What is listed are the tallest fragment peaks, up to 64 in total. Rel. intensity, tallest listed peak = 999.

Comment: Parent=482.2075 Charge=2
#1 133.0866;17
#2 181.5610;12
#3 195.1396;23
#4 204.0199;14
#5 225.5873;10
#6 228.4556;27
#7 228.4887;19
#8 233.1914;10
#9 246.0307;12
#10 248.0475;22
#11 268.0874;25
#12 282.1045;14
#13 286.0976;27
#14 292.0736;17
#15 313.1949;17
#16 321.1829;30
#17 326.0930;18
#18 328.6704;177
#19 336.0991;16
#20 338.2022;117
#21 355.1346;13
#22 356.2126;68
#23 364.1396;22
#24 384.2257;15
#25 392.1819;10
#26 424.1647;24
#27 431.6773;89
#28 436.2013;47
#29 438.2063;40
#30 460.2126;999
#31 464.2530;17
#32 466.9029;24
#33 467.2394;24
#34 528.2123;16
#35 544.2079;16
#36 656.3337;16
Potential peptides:
1) [Gln->pyro-Glu]-QMGIDDSSK [90%]
Molecular formula: C38H62N10O17S
Monoisotopic mass: 962.4015 Da
Explained intensity: 5%
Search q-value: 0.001
Protein's organism: Homo sapiens
Residues the ladder does not order: Q1-D5, S7-K9
Fragment ions: y3 321.1829, y4 436.2013, b5 528.2123

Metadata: The sample under study is from Homo sapiens. Recorded for this sample: strain: HEK-293T; material: nuclear extract; extract: mNeonGreen-Trap immunoprecipitation. Protease used: trypsin. The mass spectrometer used was Orbitrap Exploris 480, with HCD as the fragmentation method.